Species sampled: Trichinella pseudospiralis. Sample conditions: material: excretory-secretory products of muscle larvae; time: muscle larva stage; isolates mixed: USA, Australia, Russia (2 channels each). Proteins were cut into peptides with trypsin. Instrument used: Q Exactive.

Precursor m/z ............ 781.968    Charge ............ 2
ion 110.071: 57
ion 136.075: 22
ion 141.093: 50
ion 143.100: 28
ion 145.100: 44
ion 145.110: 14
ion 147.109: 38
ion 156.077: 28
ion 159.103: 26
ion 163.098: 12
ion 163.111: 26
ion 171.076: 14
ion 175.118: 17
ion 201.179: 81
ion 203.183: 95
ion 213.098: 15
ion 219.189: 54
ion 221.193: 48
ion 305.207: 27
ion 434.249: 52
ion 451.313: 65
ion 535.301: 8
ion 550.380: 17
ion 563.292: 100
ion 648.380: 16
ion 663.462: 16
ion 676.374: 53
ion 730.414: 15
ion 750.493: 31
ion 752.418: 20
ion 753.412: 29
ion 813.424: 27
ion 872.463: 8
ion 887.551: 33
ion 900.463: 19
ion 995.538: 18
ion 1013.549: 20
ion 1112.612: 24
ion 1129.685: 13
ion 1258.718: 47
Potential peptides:
1) [iTRAQ8plex]-EEIHSLVK[iTRAQ8plex] (0.99)
Modified residues: an iTRAQ 8-plex tag on the N-terminus and an iTRAQ 8-plex tag on K8; Molecular formula: C56[13C]14H119N17[15N]2O20; Calculated monoisotopic mass: 1561.9289 Da; Backbone bonds with an ion: 7 of 7; Precursor neutral mass: 1561.921 Da
Fragment ions: y1 = 451.313; y2 = 550.380; y3 = 663.462; y4 = 750.493; y5 = 887.551; y7 = 1129.685; b1 = 434.249; b2 = 563.292; b3 = 676.374; b4 = 813.424; b5 = 900.463; b6 = 1013.549; b7 = 1112.612; b6-H2O = 995.538; a2 = 535.301; a3 = 648.380; a5 = 872.463; H immonium = 110.071; tag ion = 305.207